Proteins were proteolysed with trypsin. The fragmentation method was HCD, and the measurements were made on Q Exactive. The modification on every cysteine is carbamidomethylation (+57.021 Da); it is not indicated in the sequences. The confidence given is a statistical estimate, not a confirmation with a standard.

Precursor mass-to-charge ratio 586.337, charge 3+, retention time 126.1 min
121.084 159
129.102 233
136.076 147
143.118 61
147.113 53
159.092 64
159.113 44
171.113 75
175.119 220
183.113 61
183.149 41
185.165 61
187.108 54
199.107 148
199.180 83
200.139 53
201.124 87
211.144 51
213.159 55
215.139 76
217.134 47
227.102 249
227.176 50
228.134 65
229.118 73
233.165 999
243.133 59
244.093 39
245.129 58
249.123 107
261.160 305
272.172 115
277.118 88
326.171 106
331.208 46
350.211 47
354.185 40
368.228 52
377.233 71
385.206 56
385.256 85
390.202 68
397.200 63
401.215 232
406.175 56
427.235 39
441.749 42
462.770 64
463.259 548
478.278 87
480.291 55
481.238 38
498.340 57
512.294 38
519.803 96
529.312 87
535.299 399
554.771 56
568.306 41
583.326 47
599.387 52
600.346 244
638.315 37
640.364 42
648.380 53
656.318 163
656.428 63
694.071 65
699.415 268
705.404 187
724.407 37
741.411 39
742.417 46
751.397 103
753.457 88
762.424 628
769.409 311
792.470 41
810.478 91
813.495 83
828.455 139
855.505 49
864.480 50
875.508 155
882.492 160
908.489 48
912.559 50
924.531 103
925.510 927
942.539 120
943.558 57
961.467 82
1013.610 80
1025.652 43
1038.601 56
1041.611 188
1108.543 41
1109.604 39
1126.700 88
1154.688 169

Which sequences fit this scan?
[Acetyl]-SDKPSVIILGGLGFVGR - very high, 99%

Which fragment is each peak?
y1	175.119
b4-NH3 2+	227.102
internal-LGG	228.134
y3	331.208
b7 2+	385.206
b8 2+	441.749
y4	478.278
y5	535.299
b6-H2O	638.315
b13 2+	640.364
y6	648.380
b6	656.318
y7	705.404
a7	741.411
b7-H2O	751.397
y8	762.424
b7	769.409
b8-H2O	864.480
y9	875.508
b8	882.492
b11	1109.604

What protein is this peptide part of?
NAD-dependent epimerase/dehydratase domain-containing protein (NEMVEDRAFT_v1g182064, A7RUD0), residues 2 to 18.

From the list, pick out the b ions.
b6, b7, b8, b11 and b13.

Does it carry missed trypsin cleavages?
Count: 0.